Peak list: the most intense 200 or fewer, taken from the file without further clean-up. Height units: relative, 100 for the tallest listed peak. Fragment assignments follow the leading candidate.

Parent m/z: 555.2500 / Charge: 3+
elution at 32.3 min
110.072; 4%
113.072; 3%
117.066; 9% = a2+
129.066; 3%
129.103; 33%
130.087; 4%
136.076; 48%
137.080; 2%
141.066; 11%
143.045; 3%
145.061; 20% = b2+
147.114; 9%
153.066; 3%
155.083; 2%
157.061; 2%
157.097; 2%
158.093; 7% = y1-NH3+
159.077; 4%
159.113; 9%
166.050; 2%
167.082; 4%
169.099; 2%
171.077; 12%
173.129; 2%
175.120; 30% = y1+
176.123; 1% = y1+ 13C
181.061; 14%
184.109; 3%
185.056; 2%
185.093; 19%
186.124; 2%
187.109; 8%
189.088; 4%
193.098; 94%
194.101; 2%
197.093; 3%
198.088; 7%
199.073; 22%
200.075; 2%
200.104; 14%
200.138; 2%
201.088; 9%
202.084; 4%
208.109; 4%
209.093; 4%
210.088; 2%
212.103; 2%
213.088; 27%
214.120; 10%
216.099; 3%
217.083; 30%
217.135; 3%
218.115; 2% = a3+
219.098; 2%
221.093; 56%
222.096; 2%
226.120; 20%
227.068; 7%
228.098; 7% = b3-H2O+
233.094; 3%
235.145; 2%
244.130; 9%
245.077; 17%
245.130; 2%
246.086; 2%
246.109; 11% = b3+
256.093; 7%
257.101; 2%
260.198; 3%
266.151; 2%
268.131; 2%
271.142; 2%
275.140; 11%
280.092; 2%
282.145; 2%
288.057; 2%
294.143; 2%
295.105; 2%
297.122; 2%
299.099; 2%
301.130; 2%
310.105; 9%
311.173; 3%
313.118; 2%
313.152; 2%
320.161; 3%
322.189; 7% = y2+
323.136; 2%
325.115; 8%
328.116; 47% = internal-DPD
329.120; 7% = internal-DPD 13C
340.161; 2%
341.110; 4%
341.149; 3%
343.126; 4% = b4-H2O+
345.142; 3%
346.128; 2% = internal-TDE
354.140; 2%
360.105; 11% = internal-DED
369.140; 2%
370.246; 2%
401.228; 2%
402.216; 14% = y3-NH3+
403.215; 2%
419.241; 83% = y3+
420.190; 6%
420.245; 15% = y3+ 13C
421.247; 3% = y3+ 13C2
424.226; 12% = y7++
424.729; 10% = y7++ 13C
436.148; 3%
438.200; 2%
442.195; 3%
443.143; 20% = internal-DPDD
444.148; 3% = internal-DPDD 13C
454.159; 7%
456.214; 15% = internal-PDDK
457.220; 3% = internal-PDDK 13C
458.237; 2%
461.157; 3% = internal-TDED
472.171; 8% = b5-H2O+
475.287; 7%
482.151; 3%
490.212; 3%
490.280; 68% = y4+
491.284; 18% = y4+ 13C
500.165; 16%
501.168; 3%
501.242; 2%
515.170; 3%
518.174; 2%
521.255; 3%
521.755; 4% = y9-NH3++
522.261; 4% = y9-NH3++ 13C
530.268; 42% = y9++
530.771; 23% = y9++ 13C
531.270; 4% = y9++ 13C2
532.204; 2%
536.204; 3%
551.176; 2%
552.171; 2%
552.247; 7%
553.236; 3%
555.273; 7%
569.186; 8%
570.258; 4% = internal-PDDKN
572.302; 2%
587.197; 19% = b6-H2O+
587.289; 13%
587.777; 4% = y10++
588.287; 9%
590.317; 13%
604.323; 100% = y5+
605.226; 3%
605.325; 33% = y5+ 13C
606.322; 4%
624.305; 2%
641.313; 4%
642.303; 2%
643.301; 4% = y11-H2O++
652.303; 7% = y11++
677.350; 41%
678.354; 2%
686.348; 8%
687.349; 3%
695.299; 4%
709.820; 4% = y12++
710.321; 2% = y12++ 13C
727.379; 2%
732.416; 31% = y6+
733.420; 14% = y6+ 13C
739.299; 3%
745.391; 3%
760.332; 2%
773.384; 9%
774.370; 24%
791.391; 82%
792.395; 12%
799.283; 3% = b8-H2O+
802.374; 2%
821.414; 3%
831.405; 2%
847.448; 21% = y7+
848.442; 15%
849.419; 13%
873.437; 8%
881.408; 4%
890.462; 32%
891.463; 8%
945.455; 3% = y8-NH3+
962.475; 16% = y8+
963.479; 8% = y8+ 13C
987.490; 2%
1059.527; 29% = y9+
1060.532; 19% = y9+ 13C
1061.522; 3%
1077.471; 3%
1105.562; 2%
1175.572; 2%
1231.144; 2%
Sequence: SGTDEDPDDKNAPFR
Confidence in the match: 0.90
Mods: none
Elemental formula: C68H102N20O29
Mass error: +9.6 ppm
Explained intensity: 43%
Bonds covered: 13 of 14
From protein: WD repeat-containing protein 44 (WDR44, Q5JSH3)
Protein positions: 582-596

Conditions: The biological source of the sample is Homo sapiens. Fragmented by HCD.